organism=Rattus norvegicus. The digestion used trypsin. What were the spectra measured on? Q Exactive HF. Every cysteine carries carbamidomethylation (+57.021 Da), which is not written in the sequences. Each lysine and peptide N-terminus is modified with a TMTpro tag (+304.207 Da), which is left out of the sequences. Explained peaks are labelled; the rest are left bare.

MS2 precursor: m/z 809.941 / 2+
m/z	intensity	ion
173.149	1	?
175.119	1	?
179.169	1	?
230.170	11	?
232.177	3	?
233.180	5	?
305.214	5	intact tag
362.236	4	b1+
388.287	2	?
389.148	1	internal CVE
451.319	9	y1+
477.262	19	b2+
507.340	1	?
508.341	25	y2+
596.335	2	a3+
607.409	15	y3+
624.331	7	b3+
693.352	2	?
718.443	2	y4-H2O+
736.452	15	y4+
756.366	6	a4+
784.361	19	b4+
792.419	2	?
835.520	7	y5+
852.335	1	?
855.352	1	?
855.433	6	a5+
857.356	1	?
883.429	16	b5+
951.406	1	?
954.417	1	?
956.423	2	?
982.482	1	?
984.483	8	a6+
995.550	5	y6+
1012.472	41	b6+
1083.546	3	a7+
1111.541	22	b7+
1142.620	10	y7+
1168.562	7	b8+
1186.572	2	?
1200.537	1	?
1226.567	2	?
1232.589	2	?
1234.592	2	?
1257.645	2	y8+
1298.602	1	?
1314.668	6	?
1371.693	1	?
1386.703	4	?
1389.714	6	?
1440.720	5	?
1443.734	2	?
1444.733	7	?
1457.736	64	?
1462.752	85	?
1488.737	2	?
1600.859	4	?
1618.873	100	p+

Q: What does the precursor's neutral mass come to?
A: Subtract 1.00728 from the m/z and multiply the result by 2: 1617.867 Da.

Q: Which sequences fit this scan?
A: GDFCVEVGK, confident, 99%

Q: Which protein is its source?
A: Nucleoside diphosphate kinase (Nme3, A6HCY6), residues 123 to 131.